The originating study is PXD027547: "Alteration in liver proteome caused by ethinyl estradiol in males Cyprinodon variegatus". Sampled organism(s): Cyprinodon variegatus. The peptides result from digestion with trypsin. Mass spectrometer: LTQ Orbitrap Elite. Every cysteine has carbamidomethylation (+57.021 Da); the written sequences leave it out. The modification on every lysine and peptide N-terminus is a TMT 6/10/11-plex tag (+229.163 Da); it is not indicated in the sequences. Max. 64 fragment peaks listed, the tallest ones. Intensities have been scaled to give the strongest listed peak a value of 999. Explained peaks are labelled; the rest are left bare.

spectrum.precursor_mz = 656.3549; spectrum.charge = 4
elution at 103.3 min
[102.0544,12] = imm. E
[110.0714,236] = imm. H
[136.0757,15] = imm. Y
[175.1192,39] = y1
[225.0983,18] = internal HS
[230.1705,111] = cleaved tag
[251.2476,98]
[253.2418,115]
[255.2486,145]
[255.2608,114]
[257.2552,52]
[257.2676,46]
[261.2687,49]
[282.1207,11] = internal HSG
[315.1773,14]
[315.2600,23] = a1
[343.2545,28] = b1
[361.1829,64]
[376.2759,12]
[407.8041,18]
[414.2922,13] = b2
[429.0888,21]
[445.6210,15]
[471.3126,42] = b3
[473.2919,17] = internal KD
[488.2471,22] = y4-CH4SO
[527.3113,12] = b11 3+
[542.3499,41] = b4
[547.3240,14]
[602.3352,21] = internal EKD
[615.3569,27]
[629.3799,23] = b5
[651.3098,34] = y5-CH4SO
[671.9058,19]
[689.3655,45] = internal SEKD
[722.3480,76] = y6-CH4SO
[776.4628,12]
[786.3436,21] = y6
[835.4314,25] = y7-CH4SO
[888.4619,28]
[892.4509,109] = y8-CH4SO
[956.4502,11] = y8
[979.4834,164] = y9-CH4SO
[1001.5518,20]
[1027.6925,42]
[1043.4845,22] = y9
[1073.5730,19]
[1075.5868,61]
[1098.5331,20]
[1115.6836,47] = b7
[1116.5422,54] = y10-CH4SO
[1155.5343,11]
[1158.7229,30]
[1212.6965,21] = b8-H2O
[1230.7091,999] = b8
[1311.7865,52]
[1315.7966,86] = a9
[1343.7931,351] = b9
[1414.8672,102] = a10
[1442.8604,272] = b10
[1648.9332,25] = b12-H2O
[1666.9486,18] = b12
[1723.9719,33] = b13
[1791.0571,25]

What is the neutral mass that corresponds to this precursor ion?
The expression (m/z − 1.00728) × 4 evaluates to 2621.390 Da.

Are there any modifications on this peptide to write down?
Yes, this peptide carries oxidation on M18.

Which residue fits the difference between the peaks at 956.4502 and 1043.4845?
For a gap of 87.0343, the match is serine (S), with residue mass 87.0320.

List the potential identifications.
IAGASEKDIVHSGLAYTM(ox)ER (confidence 99%)

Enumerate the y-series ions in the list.
y1, y6, y8 and y9.

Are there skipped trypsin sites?
1 (after K7).

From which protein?
Glutamate dehydrogenase (A0A3Q2DEG7), residues 450 to 469.

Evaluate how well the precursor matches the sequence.
Calculated m/z 656.3545 implies an error of +0.6 ppm.